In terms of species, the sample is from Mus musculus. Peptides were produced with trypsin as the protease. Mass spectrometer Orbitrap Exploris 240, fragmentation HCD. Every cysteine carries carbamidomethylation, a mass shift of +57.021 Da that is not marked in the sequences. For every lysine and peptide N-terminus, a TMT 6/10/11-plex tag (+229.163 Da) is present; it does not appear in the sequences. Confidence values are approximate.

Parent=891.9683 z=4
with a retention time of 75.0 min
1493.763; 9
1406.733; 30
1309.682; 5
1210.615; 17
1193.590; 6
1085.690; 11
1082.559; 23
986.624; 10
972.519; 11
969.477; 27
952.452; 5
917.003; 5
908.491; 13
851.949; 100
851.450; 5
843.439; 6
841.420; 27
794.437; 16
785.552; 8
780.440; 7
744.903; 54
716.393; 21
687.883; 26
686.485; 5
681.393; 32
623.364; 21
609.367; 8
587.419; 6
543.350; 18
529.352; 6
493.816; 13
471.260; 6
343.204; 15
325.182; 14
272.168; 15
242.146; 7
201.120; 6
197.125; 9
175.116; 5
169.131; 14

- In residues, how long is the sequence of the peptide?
  A total of 28 residues.

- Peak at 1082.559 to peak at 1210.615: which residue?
  With a residue mass of 128.059, glutamine (Q) matches the gap of 128.056.

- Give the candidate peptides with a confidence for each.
  1) KVVSNVCEGGVDLQQSPVQLQCPLQAPR (0.99)

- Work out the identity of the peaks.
  - y(1) +R, 175.12
- y(2) +P, 272.17
- y(3) +A, 343.20
- y(4) +Q, 471.26
- y(6) +PL, 681.39
- y(7) +C, 841.42
- y(8) +Q, 969.48
- y(9) +L, 1082.56
- y(10) +Q, 1210.62
- y(11) +V, 1309.68
- y(12) +P, 1406.73
- y(13) +S, 1493.76
- b(1) +K, 587.42
- b(2) +V, 686.49
- b(3) +V, 785.55
- b(5) +SN, 986.62
- b(5)++, 493.82
- b(6) +V, 1085.69
- b(6)++, 543.35
- b(7)++ +C, 623.36
- b(8)++ +E, 687.88
- b(9)++ +G, 716.39
- b(10)++ +G, 744.90
- b(11)++ +V, 794.44
- b(12)++ +D, 851.95
- b(13)++ +L, 908.49
- b(14)++ +Q, 972.52
- y(8)-NH3, 952.45
- y(10)-NH3, 1193.59
- b(12)-NH3++, 843.44
- int PV-CO, 169.13
- int PV, 197.13
- int LQ, 242.15
- int PVQ, 325.18

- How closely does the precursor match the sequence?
  The calculated m/z is 891.9812, so the error is -14.5 ppm.